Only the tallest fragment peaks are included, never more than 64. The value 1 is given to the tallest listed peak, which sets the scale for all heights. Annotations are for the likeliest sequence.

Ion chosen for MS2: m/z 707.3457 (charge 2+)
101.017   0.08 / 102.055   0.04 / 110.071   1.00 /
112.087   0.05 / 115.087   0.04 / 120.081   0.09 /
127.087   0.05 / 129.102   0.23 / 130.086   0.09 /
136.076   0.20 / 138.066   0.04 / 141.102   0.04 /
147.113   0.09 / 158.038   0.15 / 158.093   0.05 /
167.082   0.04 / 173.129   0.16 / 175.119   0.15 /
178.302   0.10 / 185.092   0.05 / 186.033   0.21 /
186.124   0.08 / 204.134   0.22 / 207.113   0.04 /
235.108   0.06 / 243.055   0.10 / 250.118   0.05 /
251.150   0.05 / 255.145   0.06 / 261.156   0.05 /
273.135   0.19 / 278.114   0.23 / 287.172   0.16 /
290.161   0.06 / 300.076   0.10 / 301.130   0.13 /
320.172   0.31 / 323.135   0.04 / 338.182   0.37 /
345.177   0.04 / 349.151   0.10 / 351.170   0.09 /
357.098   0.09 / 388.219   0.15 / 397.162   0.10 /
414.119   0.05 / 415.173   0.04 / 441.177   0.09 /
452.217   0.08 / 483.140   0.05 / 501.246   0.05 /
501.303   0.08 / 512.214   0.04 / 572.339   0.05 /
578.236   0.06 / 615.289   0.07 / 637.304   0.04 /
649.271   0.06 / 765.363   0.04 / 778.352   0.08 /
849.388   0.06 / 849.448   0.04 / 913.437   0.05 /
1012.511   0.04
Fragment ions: 147.11: y1; 204.13: y2; 351.17: y3; 452.22: y4; 913.44: y8; 338.18: b3; 501.25: b4; 615.29: b5; 778.35: b6; 849.39: b7; 129.10: y1-H2O; 130.09: y1-NH3; 186.12: y2-H2O; 287.17: y3-CH4SO; 388.22: y4-CH4SO; 501.30: y5-CH4SO; 572.34: y6-CH4SO; 849.45: y8-CH4SO; 1012.51: y9-CH4SO; 320.17: b3-H2O; 173.13: a2; 207.11: YA-CO internal; 235.11: YA internal; 250.12: YN-CO internal; 251.15: LH internal; 273.14: HY-CO internal; 278.11: YN internal; 301.13: HY internal; 349.15: NYA internal; 415.17: HYN internal; 441.18: YNY internal; 512.21: YNYA internal; 578.24: HYNY internal; 110.07: immonium H; 136.08: immonium Y
Possible sequences: {"SLHYNYALTM[Oxidation]GK": "99%"}
Elemental formula: C63H96N16O19S | Mass error: +0.7 ppm | Intensity explained: 70% | Bond coverage: 9 of 11 | Observed mass: 1412.677 Da | Stretches of unproven order: S1-H3

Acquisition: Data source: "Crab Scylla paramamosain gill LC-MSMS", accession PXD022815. Source species: Scylla paramamosain. The peptides result from digestion with trypsin. Fragmentation by HCD; spectra measured on Orbitrap Fusion Lumos.